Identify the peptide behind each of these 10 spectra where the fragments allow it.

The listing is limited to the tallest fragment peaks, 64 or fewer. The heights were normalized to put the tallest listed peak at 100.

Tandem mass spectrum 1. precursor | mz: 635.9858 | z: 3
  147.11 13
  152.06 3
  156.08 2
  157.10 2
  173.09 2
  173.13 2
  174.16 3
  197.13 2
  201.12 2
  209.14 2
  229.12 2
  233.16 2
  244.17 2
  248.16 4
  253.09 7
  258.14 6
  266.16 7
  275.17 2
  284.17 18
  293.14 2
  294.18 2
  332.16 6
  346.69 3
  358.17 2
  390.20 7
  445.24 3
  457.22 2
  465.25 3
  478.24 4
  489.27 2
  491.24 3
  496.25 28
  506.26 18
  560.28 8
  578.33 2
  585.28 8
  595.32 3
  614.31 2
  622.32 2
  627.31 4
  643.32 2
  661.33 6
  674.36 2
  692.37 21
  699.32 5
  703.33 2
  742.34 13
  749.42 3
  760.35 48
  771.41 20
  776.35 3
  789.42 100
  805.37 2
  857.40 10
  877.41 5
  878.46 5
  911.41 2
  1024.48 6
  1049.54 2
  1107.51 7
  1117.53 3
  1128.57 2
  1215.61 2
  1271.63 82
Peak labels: [(147.11, "y1"), (284.17, "y2"), (496.25, "y4"), (595.32, "y5"), (692.37, "y6"), (346.69, "y6++"), (789.42, "y7"), (1049.54, "y9"), (332.16, "b3"), (445.24, "b4"), (703.33, "b6"), (760.35, "b7"), (857.40, "b8"), (1117.53, "b10"), (266.16, "y2-H2O"), (478.24, "y4-H2O"), (674.36, "y6-H2O"), (771.41, "y7-H2O"), (742.34, "b7-H2O"), (157.10, "a2"), (197.13, "internal PV"), (253.09, "internal DH"), (294.18, "internal PPV"), (358.17, "internal PPY"), (390.20, "internal FIE"), (506.26, "internal PPVPD"), (643.32, "internal PPVPDH")]
Proposed peptide: SPFIEEGPPYPPVPDHK
Est. probability: 99%
Other contenders: none close
Specificity: one end was not made by the enzyme | Residues the ladder does not order: S1-F3, P9-Y10, P14-D15

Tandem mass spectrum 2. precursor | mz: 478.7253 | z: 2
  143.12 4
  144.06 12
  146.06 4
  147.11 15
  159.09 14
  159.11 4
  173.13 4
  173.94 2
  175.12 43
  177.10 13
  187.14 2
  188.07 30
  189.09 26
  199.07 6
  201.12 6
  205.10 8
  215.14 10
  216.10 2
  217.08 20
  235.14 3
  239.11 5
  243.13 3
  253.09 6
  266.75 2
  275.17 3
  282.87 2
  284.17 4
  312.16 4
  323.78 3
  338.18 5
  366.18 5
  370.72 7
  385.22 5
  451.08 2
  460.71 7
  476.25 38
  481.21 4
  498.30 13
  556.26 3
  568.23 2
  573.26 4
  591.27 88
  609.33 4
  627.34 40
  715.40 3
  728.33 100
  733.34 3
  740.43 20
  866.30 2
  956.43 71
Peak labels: [(175.12, "y1"), (476.25, "y4"), (591.27, "y5"), (728.33, "y6"), (366.18, "b3"), (481.21, "b4"), (568.23, "b5"), (573.26, "y5-H2O"), (201.12, "a2"), (338.18, "a3"), (253.09, "internal HD")]
Proposed peptide: S[Formyl]LHDSVDR
Est. probability: 70%
Other contenders: [Formyl]-SLHDSVDR (prob. 15%); none of these (prob. 15%)

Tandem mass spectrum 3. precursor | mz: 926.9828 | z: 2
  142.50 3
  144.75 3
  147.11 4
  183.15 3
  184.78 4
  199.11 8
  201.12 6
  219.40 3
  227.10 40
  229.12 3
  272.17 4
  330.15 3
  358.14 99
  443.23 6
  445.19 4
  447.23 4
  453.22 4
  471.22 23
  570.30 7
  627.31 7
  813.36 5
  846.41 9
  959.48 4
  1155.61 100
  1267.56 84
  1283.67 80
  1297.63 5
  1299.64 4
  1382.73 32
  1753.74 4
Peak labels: [(447.23, "y5"), (846.41, "y9"), (959.48, "y10"), (1155.61, "y12"), (1283.67, "y14"), (1382.73, "y15"), (227.10, "b2"), (358.14, "b3"), (471.22, "b4"), (570.30, "b5"), (627.31, "b6"), (453.22, "b4-H2O"), (199.11, "a2"), (330.15, "a3"), (443.23, "a4")]
Proposed peptide: [Delta:H(2)C(2)]-EAMLVGAPVIGLNDSGGAR
Est. probability: 90%
Other contenders: none close
Residues the ladder does not order: E1-A2, P8-V9, G11-D14, S15-R19

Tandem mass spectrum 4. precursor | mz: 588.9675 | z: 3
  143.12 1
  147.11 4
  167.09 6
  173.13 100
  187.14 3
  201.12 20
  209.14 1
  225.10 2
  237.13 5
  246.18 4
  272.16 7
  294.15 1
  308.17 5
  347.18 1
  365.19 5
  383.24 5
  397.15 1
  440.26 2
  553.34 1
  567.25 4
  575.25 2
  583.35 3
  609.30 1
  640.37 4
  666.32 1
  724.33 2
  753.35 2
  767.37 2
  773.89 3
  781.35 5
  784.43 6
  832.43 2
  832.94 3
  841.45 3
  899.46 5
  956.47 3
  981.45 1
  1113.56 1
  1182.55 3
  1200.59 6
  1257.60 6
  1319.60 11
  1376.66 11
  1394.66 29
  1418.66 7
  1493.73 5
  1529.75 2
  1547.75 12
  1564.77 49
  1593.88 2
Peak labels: [(147.11, "y1"), (246.18, "y2"), (383.24, "y3"), (583.35, "y5"), (784.43, "y7"), (899.46, "y8"), (1113.56, "y10"), (1200.59, "y11"), (1394.66, "y12"), (1493.73, "y13"), (1564.77, "y14"), (832.43, "y15++"), (201.12, "b2"), (272.16, "b3"), (767.37, "b7"), (981.45, "b9"), (1182.55, "b11"), (1376.66, "y12-H2O"), (1547.75, "y14-NH3"), (773.89, "y14-H2O++"), (173.13, "a2"), (209.14, "internal HV-CO"), (237.13, "internal HV"), (294.15, "internal VH[Carbamidomethyl]"), (365.19, "internal AVH[Carbamidomethyl]"), (397.15, "internal H[Carbamidomethyl]SD")]
Proposed peptide: TVAVH[Carbamidomethyl]SDVDSNSLHVK
Est. probability: 70%
Other contenders: none of these (prob. 30%)

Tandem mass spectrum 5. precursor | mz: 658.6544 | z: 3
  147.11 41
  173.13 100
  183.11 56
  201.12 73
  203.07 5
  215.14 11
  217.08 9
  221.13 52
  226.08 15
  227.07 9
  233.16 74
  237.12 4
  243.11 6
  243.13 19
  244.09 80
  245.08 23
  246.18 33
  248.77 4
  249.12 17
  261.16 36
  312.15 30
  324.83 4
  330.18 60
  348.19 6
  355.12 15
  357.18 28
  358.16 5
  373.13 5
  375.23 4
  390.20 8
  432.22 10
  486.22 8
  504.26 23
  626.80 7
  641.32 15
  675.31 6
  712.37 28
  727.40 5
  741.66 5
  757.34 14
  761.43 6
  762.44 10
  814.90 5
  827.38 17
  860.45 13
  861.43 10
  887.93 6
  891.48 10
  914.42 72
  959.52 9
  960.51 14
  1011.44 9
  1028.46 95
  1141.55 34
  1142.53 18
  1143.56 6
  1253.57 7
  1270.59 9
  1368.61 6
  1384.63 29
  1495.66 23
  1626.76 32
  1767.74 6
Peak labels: [(147.11, "y1"), (246.18, "y2"), (375.23, "y3"), (504.26, "y4"), (641.32, "y5"), (712.37, "y6"), (827.38, "y7"), (914.42, "y8"), (1028.46, "y9"), (1141.55, "y10"), (1270.59, "y11"), (1384.63, "y12"), (757.34, "y13++"), (1626.76, "y14"), (201.12, "b2"), (348.19, "b3"), (1011.44, "y9-NH3"), (1253.57, "y11-NH3"), (626.80, "y11-H2O++"), (1495.66, "y13-H2O"), (183.11, "b2-H2O"), (330.18, "b3-H2O"), (173.13, "a2"), (203.07, "internal SD"), (215.14, "internal LE-CO"), (221.13, "internal TF-CO"), (226.08, "internal EN-H2O"), (233.16, "internal FL-CO"), (243.13, "internal LE"), (244.09, "internal EN"), (249.12, "internal TF"), (261.16, "internal FL"), (355.12, "internal ENQ[Deamidated]-H2O"), (357.18, "internal LEN"), (358.16, "internal EEV"), (373.13, "internal ENQ[Deamidated]"), (390.20, "internal FLE"), (486.22, "internal LENQ[Deamidated]")]
Proposed peptide: VTFLENQ[Deamidated]LNSDAHEEVK
Est. probability: 50%
Other contenders: VTFLEN[Deamidated]QLNSDAHEEVK (prob. 45%)

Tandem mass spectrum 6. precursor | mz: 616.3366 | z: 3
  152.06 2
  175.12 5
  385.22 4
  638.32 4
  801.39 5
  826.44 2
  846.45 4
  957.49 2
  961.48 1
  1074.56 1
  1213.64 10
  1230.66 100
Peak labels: none
Proposed peptide: no peptide assigned

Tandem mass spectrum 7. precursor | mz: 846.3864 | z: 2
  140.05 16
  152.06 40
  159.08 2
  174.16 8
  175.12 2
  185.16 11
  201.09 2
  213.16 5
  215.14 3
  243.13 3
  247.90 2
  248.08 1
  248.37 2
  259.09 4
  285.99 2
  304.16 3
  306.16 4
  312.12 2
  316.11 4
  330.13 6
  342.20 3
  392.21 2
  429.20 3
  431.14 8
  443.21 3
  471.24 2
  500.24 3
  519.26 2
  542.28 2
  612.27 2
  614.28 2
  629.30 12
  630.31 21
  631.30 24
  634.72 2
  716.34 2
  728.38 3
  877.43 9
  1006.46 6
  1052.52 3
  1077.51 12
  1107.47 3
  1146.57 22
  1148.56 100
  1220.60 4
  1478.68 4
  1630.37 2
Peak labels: [(392.21, "y4"), (877.43, "y8"), (1006.46, "y9"), (1077.51, "y10"), (1148.56, "y11"), (631.30, "y12++"), (316.11, "b3"), (431.14, "b4"), (159.08, "a2"), (201.09, "internal AE"), (215.14, "internal Q[Deamidated]L-CO"), (243.13, "internal Q[Deamidated]L"), (429.20, "internal AEDL")]
Proposed peptide: DAEDLAAQ[Deamidated]LDQETSGK
Est. probability: 75%
Other contenders: none of these (prob. 25%)

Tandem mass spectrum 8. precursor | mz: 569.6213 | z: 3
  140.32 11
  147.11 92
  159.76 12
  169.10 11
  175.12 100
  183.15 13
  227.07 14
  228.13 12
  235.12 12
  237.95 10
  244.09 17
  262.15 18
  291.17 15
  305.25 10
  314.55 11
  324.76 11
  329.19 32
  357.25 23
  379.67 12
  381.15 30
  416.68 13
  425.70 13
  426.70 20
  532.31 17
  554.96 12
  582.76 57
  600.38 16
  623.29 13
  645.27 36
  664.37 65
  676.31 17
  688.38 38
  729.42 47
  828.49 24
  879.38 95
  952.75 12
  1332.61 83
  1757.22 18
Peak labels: [(147.11, "y1"), (357.25, "y3"), (600.38, "y6"), (729.42, "y7"), (828.49, "y8"), (244.09, "b2"), (381.15, "b3"), (645.27, "b5"), (879.38, "b7"), (582.76, "b10++"), (227.07, "b2-NH3"), (623.29, "b11-H2O++"), (1332.61, "b12-H2O"), (235.12, "internal PH")]
Proposed peptide: [Formyl]-TNHYTPHVEGVSPLK
Est. probability: 75%
Other contenders: T[Formyl]NHYTPHVEGVSPLK (prob. 15%)

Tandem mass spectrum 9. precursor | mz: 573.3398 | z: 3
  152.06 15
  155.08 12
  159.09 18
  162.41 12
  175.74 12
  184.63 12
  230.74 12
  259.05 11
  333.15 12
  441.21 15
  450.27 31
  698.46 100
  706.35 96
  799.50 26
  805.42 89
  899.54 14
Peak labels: [(698.46, "y6"), (799.50, "y7"), (706.35, "b6"), (805.42, "b7")]
Proposed peptide: RTFVSDVITPTLIVR isolated at M+1
Est. probability: 90%
Other contenders: none close
Residues the ladder does not order: R1-D6, P10-R15

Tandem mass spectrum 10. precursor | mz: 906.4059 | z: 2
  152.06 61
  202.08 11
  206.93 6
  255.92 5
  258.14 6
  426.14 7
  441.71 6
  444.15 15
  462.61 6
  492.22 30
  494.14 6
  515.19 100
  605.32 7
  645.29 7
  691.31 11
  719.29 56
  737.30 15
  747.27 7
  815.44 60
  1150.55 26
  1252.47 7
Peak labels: [(492.22, "y4"), (605.32, "y5"), (815.44, "y7"), (1150.55, "y10"), (444.15, "b4"), (515.19, "b5"), (719.29, "b7"), (258.14, "y2-NH3"), (426.14, "b4-H2O")]
Proposed peptide: C[Carbamidomethyl]VSN[Ammonia-loss]AFGYDPLIGC[Carbamidomethyl]QK
Est. probability: 40%
Other contenders: none of these (prob. 60%)

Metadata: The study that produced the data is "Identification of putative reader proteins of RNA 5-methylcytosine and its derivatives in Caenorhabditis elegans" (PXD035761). Organism of origin: Caenorhabditis elegans. Digested with trypsin. Data were collected on Q Exactive. Fragment peaks have been charge-reduced to 1+ wherever their charge could be determined.